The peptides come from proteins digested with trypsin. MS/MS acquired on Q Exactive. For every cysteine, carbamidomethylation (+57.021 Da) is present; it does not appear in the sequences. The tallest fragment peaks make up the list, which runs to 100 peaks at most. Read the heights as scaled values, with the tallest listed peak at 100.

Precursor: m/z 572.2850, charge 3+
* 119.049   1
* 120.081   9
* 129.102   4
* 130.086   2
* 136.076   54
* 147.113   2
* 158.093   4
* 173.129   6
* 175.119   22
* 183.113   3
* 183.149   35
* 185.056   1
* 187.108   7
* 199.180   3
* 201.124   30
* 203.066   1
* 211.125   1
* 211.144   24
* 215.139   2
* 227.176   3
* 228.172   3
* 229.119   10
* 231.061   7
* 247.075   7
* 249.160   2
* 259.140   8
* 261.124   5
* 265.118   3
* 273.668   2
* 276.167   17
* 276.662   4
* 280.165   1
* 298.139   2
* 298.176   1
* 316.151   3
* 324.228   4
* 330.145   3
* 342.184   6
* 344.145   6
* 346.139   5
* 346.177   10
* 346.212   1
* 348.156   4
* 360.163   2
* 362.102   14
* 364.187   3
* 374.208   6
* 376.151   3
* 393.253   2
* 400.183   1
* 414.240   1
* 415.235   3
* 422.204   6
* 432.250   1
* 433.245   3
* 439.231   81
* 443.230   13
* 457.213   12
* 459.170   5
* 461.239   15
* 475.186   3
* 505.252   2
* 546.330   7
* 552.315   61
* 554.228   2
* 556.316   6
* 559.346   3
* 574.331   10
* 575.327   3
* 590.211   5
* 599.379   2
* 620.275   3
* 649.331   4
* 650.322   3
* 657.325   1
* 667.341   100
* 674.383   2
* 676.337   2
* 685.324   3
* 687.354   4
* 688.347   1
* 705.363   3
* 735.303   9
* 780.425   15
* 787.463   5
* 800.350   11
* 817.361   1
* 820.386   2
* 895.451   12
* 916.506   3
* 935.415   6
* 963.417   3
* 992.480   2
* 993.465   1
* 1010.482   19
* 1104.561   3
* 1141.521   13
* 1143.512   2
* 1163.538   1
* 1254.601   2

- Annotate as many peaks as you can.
  175.119,y1+ +R
276.167,y2+ +T
439.231,y3+ +Y
552.315,y4+ +I
276.662,y4++
667.341,y5+ +D
780.425,y6+ +L
895.451,y7+ +D
1010.482,y8+ +D
1141.521,y9+ +M
1254.601,y10+ +I
676.337,y11++ +P
201.124,b2+ +LS
364.187,b3+ +Y
461.239,b4+ +P
574.331,b5+ +I
705.363,b6+ +M
820.386,b7+ +D
935.415,b8+ +D
1163.538,b10+ +LD
158.093,y1-NH3+
259.140,y2-NH3+
422.204,y3-NH3+
649.331,y5-H2O+
650.322,y5-NH3+
992.480,y8-H2O+
993.465,y8-NH3+
183.113,b2-H2O+
346.177,b3-H2O+
443.230,b4-H2O+
556.316,b5-H2O+
687.354,b6-H2O+
173.129,a2+
433.245,a4+
546.330,a5+
183.149,internal PI-CO
203.066,internal DD-CO
211.144,internal PI
229.119,internal DL
231.061,internal DD
247.075,internal MD
261.124,internal YP
265.118,internal YT
330.145,internal SYP-H2O
342.184,internal PIM
344.145,internal DDL
348.156,internal SYP
360.163,internal IMD
362.102,internal MDD
374.208,internal YPI
457.213,internal PIMD
459.170,internal DDLD
475.186,internal IMDD
505.252,internal YPIM
685.324,internal PIMDDL
136.076,immonium Y
575.327,b5+ isotope
688.347,b6-H2O+ isotope

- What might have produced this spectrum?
  LSYPIMDDLDIYTR
Confidence in the match: 99%